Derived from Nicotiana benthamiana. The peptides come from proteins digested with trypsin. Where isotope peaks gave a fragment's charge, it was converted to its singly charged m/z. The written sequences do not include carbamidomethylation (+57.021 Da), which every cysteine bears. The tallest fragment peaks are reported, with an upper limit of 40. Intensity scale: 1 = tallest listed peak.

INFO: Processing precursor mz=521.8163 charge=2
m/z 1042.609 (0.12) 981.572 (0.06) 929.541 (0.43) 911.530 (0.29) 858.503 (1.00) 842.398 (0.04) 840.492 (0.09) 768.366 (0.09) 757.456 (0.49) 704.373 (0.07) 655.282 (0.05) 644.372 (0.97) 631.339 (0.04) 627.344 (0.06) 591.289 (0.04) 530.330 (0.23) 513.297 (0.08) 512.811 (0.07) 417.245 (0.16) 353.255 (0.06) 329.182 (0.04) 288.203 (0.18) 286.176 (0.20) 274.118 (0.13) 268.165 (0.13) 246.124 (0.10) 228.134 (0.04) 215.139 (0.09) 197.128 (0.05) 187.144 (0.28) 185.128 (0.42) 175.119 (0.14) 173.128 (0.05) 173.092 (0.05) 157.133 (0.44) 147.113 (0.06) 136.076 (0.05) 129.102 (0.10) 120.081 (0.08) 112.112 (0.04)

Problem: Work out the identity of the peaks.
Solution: {"a2": 157.133, "int AT": 173.092, "y1": 175.119, "b2": 185.128, "int TL-CO": 187.144, "int TL-H2O": 197.128, "int TL": 215.139, "int LN": 228.134, "b3-H2O": 268.165, "b3": 286.176, "y2": 288.203, "int TLN": 329.182, "y3": 417.245, "prec-H2O²⁺": 512.811, "y4": 530.330, "y5-NH3": 627.344, "y5": 644.372, "y6": 757.456, "y7-H2O": 840.492, "y7": 858.503, "y8-H2O": 911.530, "y8": 929.541}

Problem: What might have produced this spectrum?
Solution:
- LATLNLELR (prob. 99%)

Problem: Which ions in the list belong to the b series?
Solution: b2 and b3.